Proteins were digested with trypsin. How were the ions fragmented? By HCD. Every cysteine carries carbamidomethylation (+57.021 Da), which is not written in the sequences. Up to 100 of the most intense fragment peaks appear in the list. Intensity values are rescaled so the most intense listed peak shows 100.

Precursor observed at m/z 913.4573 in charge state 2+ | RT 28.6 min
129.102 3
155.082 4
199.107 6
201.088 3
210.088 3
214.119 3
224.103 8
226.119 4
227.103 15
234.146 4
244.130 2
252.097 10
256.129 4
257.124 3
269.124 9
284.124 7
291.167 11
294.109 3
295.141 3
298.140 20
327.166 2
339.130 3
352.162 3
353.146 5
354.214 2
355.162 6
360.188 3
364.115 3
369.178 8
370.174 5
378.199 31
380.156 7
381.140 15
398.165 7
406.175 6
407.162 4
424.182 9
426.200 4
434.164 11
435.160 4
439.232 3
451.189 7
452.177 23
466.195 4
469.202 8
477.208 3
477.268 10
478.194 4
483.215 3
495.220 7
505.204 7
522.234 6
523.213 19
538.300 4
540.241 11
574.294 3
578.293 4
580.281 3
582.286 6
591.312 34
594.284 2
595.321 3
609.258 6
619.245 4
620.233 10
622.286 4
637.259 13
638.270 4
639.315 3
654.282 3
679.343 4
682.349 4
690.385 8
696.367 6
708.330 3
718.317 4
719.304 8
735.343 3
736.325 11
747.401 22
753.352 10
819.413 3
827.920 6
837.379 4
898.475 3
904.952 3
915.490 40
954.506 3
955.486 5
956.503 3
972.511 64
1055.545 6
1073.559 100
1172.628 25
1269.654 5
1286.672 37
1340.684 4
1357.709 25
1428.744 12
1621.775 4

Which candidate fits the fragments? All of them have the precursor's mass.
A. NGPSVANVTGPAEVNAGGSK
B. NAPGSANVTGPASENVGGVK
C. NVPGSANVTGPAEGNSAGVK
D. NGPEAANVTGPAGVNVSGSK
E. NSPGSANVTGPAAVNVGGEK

D
Matched b and y ion counts: 4 for A, 0 for B, 1 for C, 21 for D and 0 for E.

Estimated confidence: high, 99%
What each peak is:
y1-H2O 129.102
int(GP) 155.082
int(PE-CO) 199.107
int(EA) 201.088
int(NV) 214.119
int(GPA) 226.119
int(PE) 227.103
y2 234.146
int(VSG) 244.130
b3-NH3 252.097
int(TGP) 256.129
int(AAN) 257.124
b3 269.124
int(GPE) 284.124
y3 291.167
int(PEA) 298.140
int(TGPA) 327.166
int(GPEA) 355.162
y4-H2O 360.188
int(PEAA) 369.178
a4 370.174
y4 378.199
b4-H2O 380.156
b4-NH3 381.140
b4 398.165
int(PAGVN) 439.232
b5-H2O 451.189
b5-NH3 452.177
b5 469.202
y5 477.268
b6-H2O 522.234
b6-NH3 523.213
int(PAGVNV) 538.300
b6 540.241
int(PEAANV) 582.286
y6 591.312
b7-NH3 637.259
b7 654.282
y7 690.385
b8-H2O 735.343
b8-NH3 736.325
y8 747.401
b8 753.352
y18-NH3++ 819.413
y18++ 827.920
b9-NH3 837.379
y10 915.490
y11-H2O 954.506
y11-NH3 955.486
y11 972.511
y12-H2O 1055.545
y12 1073.559
y13 1172.628
y14-NH3 1269.654
y14 1286.672
y15-NH3 1340.684
y15 1357.709
y16 1428.744